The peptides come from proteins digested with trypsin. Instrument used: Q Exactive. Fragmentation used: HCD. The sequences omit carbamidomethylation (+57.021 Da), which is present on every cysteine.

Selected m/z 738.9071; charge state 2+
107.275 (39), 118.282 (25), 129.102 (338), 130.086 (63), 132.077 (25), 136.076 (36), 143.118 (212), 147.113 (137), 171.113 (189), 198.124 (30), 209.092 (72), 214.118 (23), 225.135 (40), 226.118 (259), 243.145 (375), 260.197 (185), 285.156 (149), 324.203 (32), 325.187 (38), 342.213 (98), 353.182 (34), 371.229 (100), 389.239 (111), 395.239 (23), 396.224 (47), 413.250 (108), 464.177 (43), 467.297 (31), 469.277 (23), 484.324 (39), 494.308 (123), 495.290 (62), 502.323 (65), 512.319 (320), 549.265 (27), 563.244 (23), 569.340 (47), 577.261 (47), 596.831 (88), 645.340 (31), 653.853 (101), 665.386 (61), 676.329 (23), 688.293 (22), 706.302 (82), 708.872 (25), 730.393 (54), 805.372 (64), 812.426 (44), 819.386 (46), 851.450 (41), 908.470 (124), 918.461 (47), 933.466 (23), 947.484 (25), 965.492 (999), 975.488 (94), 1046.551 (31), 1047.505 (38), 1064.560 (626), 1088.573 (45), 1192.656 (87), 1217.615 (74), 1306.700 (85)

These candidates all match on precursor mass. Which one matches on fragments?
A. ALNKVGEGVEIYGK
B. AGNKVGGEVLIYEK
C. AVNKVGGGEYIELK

AVNKVGGGEYIELK, labeled C.

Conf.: 99%
What each peak is: 129.10 is y1-H2O+ | 130.09 is y1-NH3+ | 136.08 is immonium Y | 143.12 is a2+ | 147.11 is y1+ | 171.11 is b2+ | 214.12 is int. VN | 243.15 is int. NK | 260.20 is y2+ | 285.16 is b3+ | 342.21 is int. VNK | 371.23 is y3-H2O+ | 389.24 is y3+ | 395.24 is b4-H2O+ | 396.22 is b4-NH3+ | 413.25 is b4+ | 484.32 is a5+ | 494.31 is b5-H2O+ | 495.29 is b5-NH3+ | 502.32 is y4+ | 512.32 is b5+ | 569.34 is b6+ | 596.83 is y11++ | 645.34 is y12-NH3++ | 653.85 is y12++ | 665.39 is y5+ | 730.39 is prec-NH3++ | 812.43 is b9+ | 851.45 is y7+ | 908.47 is y8+ | 947.48 is y9-H2O+ | 965.49 is y9+ | 975.49 is b10+ | 1046.55 is y10-H2O+ | 1064.56 is y10+ | 1088.57 is b11+ | 1192.66 is y11+ | 1217.62 is b12+ | 1306.70 is y12+